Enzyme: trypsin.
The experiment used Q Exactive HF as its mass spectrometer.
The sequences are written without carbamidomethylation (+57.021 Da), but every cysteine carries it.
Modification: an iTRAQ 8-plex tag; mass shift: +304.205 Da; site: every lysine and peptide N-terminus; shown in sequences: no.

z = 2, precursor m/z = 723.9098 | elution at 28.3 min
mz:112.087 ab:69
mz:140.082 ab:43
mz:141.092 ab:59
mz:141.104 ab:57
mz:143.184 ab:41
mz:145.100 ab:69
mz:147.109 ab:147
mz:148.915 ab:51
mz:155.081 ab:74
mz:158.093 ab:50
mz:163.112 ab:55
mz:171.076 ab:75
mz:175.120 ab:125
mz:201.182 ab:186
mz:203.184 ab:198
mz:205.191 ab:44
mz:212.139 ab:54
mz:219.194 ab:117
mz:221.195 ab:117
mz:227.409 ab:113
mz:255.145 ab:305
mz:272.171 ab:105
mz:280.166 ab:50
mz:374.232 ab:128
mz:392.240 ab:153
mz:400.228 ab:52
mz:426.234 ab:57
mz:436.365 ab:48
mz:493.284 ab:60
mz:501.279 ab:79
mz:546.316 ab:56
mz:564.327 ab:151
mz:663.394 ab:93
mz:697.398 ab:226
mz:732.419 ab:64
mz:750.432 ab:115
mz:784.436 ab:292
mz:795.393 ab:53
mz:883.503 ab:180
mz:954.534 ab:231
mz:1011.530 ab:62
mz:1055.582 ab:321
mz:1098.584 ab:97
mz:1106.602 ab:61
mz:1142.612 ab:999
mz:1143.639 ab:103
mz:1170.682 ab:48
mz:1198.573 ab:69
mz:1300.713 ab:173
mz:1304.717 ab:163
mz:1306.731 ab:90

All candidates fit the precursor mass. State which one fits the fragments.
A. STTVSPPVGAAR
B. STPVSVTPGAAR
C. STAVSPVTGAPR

STAVSPVTGAPR, labeled C.

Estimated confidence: very strong
What each peak is:
- y11, 1055.58
- y2-NH3, 255.15
- y8, 784.44
- y10, 954.53
- y7, 697.40
- y9, 883.50
- b1, 392.24
- b3, 564.33
- y1, 175.12
- b5, 750.43
- y2, 272.17
- b4, 663.39
- y5, 501.28
- Imm-R-NH3, 112.09
- b5-H2O, 732.42
- b2, 493.28
- PVTGA internal, 426.23
- b3-H2O, 546.32
- y4, 400.23
- y1-NH3, 158.09